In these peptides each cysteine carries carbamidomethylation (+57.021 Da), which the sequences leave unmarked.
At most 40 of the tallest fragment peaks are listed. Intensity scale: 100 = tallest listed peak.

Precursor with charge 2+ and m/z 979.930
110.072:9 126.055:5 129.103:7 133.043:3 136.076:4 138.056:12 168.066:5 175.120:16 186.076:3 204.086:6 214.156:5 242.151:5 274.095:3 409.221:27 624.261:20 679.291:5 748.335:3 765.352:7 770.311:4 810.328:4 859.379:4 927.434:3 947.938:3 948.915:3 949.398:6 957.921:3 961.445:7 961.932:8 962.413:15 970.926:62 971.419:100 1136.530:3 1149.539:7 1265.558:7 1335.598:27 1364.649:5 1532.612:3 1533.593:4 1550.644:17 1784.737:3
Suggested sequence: QISGTDGEGNNVPSGDFSR plus a sodium ion in place of a proton (+21.982 Da), site not determined
Confidence: 40%
Neutral mass: 1957.845 Da
Fragment annotation: 971.419: precursor-NH3++, 970.926: precursor-H2O++, 409.221: y3, 1335.598: y13, 624.261: b6, 1550.644: b16, 175.120: y1, 765.352: y7, 1149.539: y11, 961.445: y9-NH3, 242.151: b2, 214.156: a2, 810.328: b8, 1784.737: b18, 748.335: y7-NH3, 1532.612: b16-H2O

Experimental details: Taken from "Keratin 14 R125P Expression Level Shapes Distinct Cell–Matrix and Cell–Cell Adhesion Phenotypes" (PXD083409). The sample is from Homo sapiens. Recorded for this sample: material: integrin adhesion complexes from keratinocytes; time: 72 h culture; extract: DTBP-crosslinked integrin adhesion complex isolation, in-gel trypsin digestion. Proteins were subjected to digestion with trypsin. Instrument used: Q Exactive HF.